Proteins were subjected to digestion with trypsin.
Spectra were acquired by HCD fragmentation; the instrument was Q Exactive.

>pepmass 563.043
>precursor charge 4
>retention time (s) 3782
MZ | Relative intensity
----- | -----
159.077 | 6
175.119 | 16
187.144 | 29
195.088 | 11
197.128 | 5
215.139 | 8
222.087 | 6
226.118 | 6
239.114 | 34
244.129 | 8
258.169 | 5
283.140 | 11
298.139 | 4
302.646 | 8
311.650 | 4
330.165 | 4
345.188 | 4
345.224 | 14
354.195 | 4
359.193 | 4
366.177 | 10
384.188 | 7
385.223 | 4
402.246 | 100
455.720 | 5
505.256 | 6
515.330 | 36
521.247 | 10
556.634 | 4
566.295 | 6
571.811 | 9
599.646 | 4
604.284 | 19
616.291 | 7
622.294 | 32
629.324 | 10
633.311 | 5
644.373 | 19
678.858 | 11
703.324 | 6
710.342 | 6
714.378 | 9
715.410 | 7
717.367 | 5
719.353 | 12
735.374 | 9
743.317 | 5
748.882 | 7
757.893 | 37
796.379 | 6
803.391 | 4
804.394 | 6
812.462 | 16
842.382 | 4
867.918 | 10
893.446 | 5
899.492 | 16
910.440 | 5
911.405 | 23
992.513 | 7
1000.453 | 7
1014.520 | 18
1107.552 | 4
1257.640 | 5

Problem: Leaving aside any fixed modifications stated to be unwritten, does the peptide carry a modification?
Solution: No, there is none to report.

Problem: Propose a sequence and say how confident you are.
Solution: THPGQTISAVDKDSPAEIGGLR [very strong]

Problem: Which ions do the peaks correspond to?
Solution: SA internal 159.077, y1 175.119, TI-CO internal 187.144, TI-H2O internal 197.128, TI internal 215.139, b2 239.114, DK internal 244.129, y5^2 258.169, PGQ internal 283.140, PAE internal 298.139, b6-H2O^2 302.646, b6^2 311.650, y3 345.224, PGQT internal 384.188, y4-NH3 385.223, y4 402.246, y5 515.330, b5 521.247, y11^2 571.811, b6-H2O 604.284, b6 622.294, y12^2 629.324, y6 644.373, y13^2 678.858, b14-H2O^2 710.342, y14^2 714.378, y7 715.410, b7-H2O 717.367, b14^2 719.353, b7 735.374, y15-H2O^2 748.882, y15^2 757.893, b16^2 803.391, b8-H2O 804.394, y8 812.462, b17^2 867.918, b9 893.446, y9 899.492, b10 992.513, y10 1014.520, b11 1107.552, y12 1257.640

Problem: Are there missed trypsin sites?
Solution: Missed sites: 1, after K12.